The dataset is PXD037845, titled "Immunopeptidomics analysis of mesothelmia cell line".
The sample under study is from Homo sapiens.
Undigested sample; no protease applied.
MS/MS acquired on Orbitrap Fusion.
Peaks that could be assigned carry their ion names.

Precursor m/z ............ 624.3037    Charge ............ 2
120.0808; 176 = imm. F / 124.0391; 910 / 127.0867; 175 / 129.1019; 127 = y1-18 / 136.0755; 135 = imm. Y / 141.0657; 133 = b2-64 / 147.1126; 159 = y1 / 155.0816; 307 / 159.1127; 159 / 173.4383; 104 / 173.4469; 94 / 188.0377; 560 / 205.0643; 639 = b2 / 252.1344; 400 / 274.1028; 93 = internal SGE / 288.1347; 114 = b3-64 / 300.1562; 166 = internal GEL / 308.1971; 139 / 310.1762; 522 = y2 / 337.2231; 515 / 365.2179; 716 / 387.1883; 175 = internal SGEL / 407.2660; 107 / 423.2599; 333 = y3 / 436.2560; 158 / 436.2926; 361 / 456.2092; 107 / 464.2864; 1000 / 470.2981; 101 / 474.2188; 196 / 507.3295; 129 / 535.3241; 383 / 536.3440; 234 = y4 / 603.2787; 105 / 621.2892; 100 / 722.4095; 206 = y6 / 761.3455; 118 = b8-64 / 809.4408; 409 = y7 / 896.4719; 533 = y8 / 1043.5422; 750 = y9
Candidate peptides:
* GM(+15.99)FSSGELIYK (confidence 0.99)
Mods: oxidation on M2 | Formula: C56H86N12O18S | Theoretical neutral mass: 1246.5904 Da | Precursor error: +2.0 ppm | Explained intensity: 42% | Bonds covered: 8 of 10 | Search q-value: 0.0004 | Source protein: Tandem C2 domains nuclear protein (TC2N, Q8N9U0) | Residues: 394-404 | Protein's organism: Homo sapiens | Neutral mass: 1246.593 Da